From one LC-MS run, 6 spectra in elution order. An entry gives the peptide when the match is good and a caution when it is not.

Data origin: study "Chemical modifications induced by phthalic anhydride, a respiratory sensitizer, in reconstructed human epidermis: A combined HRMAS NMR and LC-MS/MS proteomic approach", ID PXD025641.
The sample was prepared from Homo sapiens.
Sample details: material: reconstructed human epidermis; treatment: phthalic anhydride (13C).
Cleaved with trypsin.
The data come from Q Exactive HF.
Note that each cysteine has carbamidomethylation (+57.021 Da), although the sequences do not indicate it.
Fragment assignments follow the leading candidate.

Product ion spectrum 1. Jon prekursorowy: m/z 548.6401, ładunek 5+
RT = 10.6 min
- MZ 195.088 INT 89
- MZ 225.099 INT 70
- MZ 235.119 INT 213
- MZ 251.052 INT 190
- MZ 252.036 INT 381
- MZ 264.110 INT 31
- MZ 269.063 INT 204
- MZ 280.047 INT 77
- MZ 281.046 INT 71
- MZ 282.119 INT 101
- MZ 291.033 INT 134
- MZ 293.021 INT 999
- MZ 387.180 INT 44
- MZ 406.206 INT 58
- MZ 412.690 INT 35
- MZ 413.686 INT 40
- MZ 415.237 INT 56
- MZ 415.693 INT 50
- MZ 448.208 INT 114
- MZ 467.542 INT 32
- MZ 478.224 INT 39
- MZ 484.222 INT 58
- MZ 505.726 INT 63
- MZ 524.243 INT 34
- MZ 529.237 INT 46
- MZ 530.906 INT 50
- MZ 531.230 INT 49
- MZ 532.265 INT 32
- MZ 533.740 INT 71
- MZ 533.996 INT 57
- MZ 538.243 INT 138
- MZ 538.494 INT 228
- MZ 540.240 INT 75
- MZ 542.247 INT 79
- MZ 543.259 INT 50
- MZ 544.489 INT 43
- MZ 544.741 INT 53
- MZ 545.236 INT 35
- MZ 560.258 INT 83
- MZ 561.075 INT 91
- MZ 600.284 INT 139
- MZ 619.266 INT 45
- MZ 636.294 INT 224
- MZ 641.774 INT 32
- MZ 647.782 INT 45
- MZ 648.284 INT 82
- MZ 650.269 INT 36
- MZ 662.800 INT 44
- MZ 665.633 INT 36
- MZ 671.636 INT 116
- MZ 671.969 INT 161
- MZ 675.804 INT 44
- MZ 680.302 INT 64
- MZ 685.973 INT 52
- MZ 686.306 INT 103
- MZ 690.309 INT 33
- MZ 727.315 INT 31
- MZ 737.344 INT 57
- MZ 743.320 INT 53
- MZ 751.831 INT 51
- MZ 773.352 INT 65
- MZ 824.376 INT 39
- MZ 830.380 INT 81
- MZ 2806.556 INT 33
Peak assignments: 406.206 -> y4; 543.259 -> y5 +H; 600.284 -> y6 +G; 737.344 -> y7 +H; 824.376 -> y8 +S; 412.690 -> y8++; 448.208 -> y9++ +A; 505.726 -> y10++ +D; 282.119 -> b3 +SGH; 650.269 -> b7; 743.320 -> b15++; 540.240 -> y11-H2O++; 264.110 -> b3-H2O; 641.774 -> b13-H2O++
Candidate sequences:
  SGHSGSHHSHTTSQGRSDASHGHSGSR as its M+1 isotope, 50%
  SGHSGSHHSHTTSQ(+0.98)GRSDASHGHSGSR, 40%
A deamidated peptide is hard to tell from a heavier isotope of the unmodified one.
Protein: Filaggrin (FLG, P20930)

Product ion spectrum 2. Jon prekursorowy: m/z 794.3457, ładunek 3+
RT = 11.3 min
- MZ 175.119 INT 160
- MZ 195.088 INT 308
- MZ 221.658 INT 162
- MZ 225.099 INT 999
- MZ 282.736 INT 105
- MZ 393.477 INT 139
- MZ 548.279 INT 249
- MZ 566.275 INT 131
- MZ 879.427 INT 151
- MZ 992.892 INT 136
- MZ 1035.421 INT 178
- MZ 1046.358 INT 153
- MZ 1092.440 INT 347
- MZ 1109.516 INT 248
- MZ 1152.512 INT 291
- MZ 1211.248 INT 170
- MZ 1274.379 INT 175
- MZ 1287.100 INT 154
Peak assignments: 175.119 -> y1 +R; 879.427 -> y8; 1152.512 -> y11 +SAD; 225.099 -> b2 +SH; 1035.421 -> b9; 1092.440 -> b10 +G; 195.088 -> int(HG)
Candidate sequences:
  SHDEDRASHGHSADSSRQ(+0.98)SGTR, 70%
  SHDEDRASHGHSADSSRQSGTR as its M+1 isotope, 10%
A deamidated peptide is hard to tell from a heavier isotope of the unmodified one.

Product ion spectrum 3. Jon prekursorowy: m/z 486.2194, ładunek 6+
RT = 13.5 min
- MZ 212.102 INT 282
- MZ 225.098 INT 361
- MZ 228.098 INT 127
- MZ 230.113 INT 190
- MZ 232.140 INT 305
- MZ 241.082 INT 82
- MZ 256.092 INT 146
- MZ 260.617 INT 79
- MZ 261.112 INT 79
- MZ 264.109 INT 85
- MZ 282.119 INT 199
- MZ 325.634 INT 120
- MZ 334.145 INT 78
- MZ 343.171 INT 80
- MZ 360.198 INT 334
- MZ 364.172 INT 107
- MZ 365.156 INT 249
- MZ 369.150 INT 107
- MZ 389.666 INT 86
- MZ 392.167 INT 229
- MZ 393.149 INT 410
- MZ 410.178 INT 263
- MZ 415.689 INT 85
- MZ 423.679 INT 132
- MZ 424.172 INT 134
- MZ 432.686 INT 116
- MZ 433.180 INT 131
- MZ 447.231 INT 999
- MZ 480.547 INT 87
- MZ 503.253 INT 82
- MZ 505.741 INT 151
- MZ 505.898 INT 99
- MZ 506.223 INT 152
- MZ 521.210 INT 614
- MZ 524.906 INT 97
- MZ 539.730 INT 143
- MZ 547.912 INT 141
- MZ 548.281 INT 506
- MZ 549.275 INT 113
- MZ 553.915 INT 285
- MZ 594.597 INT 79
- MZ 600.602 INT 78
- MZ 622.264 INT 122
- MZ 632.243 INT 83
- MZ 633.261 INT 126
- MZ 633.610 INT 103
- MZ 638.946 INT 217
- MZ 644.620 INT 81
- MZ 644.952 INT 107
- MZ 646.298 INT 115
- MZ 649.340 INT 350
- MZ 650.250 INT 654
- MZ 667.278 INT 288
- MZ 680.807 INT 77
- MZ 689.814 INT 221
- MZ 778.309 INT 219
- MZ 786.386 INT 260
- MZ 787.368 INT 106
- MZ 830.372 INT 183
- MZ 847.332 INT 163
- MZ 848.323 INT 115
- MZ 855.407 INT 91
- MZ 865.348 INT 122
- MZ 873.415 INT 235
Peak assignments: 232.140 -> y2 +GR; 360.198 -> y3 +Q; 447.231 -> y4 +S; 548.281 -> y5 +T; 786.386 -> y7 +HT; 873.415 -> y8 +S; 505.741 -> y9++ +H; 646.298 -> y12++ +GSH; 689.814 -> y13++ +S; 505.898 -> y14+++ +H; 524.906 -> y15+++ +G; 830.372 -> y16++ +S; 553.915 -> y16+++; 410.178 -> b4; 667.278 -> b6 +QE; 334.145 -> b6++; 343.171 -> y3-NH3; 855.407 -> y8-H2O; 680.807 -> y13-H2O++; 256.092 -> b3-NH3; 392.167 -> b4-H2O; 393.149 -> b4-NH3; 521.210 -> b5-NH3; 260.617 -> b5-H2O++; 261.112 -> b5-NH3++; 650.250 -> b6-NH3; 325.634 -> b6-NH3++; 778.309 -> b7-NH3; 865.348 -> b8-NH3; 432.686 -> b8-H2O++; 433.180 -> b8-NH3++; 539.730 -> b10-H2O++; 225.098 -> int(SH); 264.109 -> int(GSH-H2O); 282.119 -> int(GSH); 369.150 -> int(SGHS)
Candidate sequences:
  QGSHQEQSVDRSGHSGSHHSHTTSQGR as its M+1 isotope, 70%
  QGSHQEQ(+0.98)SVDRSGHSGSHHSHTTSQGR, 25%
A deamidated peptide is hard to tell from a heavier isotope of the unmodified one.
Protein: Filaggrin (FLG, P20930)

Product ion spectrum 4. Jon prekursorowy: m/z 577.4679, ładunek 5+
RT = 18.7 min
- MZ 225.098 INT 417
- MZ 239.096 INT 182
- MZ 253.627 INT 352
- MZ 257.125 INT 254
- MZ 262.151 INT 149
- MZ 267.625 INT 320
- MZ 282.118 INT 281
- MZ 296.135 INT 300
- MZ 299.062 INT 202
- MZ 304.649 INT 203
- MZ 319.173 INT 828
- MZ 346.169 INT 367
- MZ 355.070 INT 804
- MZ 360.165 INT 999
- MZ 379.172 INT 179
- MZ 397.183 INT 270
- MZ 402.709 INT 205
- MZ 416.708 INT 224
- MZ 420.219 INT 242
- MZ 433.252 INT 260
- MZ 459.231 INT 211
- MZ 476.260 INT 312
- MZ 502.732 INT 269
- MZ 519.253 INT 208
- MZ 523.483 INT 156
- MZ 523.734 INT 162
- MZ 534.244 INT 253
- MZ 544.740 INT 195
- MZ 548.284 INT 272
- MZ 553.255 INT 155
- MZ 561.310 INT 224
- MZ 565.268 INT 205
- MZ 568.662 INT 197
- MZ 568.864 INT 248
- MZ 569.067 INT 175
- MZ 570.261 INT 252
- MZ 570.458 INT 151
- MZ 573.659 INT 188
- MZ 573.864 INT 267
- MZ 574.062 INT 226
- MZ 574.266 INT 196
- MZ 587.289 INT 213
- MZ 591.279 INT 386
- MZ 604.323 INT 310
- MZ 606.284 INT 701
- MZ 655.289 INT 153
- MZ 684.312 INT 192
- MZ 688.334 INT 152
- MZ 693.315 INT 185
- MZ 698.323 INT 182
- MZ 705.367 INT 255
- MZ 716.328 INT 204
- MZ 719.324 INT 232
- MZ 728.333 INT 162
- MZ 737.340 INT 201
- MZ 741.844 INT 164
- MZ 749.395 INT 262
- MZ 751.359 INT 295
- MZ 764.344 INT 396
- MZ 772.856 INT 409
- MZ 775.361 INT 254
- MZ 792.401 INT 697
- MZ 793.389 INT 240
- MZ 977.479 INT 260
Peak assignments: 262.151 -> y2 +SR; 319.173 -> y3 +G; 604.323 -> y5 +Q(+0.98)R; 705.367 -> y6 +T; 792.401 -> y7 +S; 977.479 -> y9 +GQ; 698.323 -> y13++; 741.844 -> y14++ +S; 684.312 -> y20+++; 296.135 -> b3 +HGT; 397.183 -> b4 +T; 534.244 -> b5 +H; 267.625 -> b5++; 719.324 -> b7 +GQ; 360.165 -> b7++; 416.708 -> b8++ +I; 502.732 -> b10++ +GD; 553.255 -> b11++ +T; 587.289 -> y5-NH3; 688.334 -> y6-NH3; 379.172 -> b4-H2O; 544.740 -> b11-NH3++; 573.659 -> precursor-H2O^5; 573.864 -> precursor-NH3^5; 225.098 -> int(HS); 282.118 -> int(GHS); 574.062 -> precursor-NH3^5 13C; 574.266 -> precursor-NH3^5 13C2
Candidate sequences:
  HGTTHGQIGDTTGHSHSGHGQSTQ(+0.98)RGSR as its M+1 isotope, 80%
  HGTTHGQIGDTTGHSHSGHGQ(+0.98)STQRGSR as its M+1 isotope, 10%
Protein: Filaggrin-2 (FLG2, Q5D862)

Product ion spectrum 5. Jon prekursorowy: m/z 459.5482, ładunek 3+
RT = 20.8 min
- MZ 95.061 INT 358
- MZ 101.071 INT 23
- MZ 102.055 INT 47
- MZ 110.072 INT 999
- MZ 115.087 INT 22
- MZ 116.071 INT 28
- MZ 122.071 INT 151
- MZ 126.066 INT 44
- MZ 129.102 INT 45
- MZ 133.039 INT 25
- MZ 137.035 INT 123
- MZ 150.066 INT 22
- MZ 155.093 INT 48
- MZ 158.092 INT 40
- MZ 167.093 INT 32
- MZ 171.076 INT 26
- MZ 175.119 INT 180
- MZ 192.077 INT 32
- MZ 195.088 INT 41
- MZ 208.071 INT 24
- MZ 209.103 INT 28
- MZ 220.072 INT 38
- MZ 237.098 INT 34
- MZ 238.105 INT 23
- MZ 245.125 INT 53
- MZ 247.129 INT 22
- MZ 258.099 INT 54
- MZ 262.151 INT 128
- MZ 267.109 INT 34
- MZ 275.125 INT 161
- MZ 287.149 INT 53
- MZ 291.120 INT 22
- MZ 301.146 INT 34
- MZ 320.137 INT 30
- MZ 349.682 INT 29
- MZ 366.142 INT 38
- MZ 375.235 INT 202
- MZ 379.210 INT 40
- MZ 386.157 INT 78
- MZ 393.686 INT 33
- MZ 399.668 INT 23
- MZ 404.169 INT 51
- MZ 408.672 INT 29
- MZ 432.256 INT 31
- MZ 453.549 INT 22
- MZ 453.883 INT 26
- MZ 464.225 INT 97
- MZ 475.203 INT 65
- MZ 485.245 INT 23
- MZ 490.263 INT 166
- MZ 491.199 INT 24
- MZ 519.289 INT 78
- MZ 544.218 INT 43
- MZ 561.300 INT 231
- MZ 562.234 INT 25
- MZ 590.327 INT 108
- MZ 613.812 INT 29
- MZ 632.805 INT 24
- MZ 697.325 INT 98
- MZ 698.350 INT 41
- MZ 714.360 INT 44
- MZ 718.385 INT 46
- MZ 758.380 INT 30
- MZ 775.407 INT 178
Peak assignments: 175.119 -> y1 +R; 262.151 -> y2 +S; 375.235 -> y3 +I; 490.263 -> y4 +D; 561.300 -> y5 +A; 714.360 -> y6 +H(+15.99); 275.125 -> b2 +HH; 404.169 -> b3 +E; 475.203 -> b4 +A; 238.105 -> b4++; 562.234 -> b5 +S; 408.672 -> b7++ +TH(+15.99); 158.092 -> y1-NH3; 245.125 -> y2-NH3; 697.325 -> y6-NH3; 386.157 -> b3-H2O; 544.218 -> b5-H2O; 399.668 -> b7-H2O++; 247.129 -> a2; 453.549 -> precursor-H2O+++; 267.109 -> int(HE); 102.055 -> imm. E; 110.072 -> imm. H; 453.883 -> precursor-H2O+++ 13C
Candidate sequences:
  HHEASTH(+15.99)ADISR, 65%

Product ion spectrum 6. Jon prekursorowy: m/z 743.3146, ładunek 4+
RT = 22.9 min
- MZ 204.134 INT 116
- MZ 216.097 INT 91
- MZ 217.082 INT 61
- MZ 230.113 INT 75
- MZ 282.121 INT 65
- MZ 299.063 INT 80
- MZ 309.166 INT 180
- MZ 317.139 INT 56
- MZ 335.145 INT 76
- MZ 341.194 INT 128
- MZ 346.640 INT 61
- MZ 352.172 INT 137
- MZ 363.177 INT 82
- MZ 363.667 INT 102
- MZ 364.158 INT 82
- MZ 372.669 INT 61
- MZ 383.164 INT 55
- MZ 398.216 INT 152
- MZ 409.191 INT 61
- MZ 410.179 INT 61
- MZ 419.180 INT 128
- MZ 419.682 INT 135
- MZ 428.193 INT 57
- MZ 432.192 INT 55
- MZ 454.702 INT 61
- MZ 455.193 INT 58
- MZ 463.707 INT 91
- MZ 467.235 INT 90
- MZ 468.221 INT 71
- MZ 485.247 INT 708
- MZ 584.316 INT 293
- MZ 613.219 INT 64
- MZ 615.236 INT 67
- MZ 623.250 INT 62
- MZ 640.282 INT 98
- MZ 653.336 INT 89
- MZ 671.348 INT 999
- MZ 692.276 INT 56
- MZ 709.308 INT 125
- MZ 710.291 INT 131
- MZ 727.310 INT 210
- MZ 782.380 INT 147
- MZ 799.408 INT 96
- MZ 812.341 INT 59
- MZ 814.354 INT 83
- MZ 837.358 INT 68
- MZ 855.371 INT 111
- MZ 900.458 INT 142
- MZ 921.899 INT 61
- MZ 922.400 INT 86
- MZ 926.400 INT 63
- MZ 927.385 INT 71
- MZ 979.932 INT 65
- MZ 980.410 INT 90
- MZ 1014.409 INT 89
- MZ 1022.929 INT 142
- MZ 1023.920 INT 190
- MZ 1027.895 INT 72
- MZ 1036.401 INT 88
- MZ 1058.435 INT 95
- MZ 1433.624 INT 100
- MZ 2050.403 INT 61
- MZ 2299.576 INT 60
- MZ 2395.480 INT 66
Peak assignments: 204.134 -> y2 +GK; 341.194 -> y3 +H; 398.216 -> y4 +G; 485.247 -> y5 +S; 584.316 -> y6 +V; 671.348 -> y7 +S; 799.408 -> y8 +Q; 900.458 -> y9 +T; 921.899 -> y18++; 1022.929 -> y20++ +SD; 1058.435 -> y21++ +A; 352.172 -> b3 +GHR(+0.98); 409.191 -> b4 +G; 640.282 -> b7 +SSG; 727.310 -> b8 +S; 364.158 -> b8++; 855.371 -> b9 +Q; 428.193 -> b9++; 926.400 -> b10 +A; 463.707 -> b10++; 467.235 -> y5-H2O; 468.221 -> y5-NH3; 653.336 -> y7-H2O; 782.380 -> y8-NH3; 1014.409 -> y20-NH3++; 335.145 -> b3-NH3; 623.250 -> b7-NH3; 709.308 -> b8-H2O; 710.291 -> b8-NH3; 837.358 -> b9-H2O; 419.180 -> b9-H2O++; 419.682 -> b9-NH3++; 454.702 -> b10-H2O++; 455.193 -> b10-NH3++; 692.276 -> b15-H2O++; 216.097 -> int(SQ); 217.082 -> int(SE); 230.113 -> int(TQ); 282.121 -> int(GHS); 922.400 -> y18++ 13C
Candidate sequences:
  GHR(+0.98)GSSGSQASDSEGHSENSDTQSVSGHGK, 90%
Formula: C113H176N42O53
Protein: Filaggrin (FLG, P20930)
Residues the ladder does not order: G1-R3, S5-G7, S11-D12, S13-D21, G29-K30